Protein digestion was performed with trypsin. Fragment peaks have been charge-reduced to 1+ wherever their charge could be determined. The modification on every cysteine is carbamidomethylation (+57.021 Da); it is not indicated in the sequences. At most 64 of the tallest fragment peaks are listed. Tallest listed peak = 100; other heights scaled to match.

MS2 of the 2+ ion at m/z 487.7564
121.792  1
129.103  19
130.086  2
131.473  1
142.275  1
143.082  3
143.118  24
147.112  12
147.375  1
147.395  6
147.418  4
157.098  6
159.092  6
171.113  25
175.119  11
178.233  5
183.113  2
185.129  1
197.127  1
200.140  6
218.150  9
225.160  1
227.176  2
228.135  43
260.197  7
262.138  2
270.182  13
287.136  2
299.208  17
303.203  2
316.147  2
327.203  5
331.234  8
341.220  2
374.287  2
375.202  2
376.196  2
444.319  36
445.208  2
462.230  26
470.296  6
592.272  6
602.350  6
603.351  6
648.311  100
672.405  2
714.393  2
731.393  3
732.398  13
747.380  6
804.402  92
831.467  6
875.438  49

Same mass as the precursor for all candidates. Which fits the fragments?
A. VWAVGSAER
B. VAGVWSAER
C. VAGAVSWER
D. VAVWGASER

(B)
Count the b and y ions that match: 4 for A, 10 for B, 6 for C and 6 for D.

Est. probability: 99%
Matched peaks: {"648.311": "y5", "804.402": "y7", "875.438": "y8", "228.135": "b3", "462.230": "y4", "171.113": "b2", "143.118": "a2", "129.103": "GV-CO internal", "299.208": "a4", "175.119": "y1", "159.092": "imm W", "157.098": "GV internal", "747.380": "y6", "200.140": "a3", "327.203": "b4", "316.147": "y5-NH3++", "287.136": "y2-NH3", "445.208": "y4-NH3", "375.202": "y3"}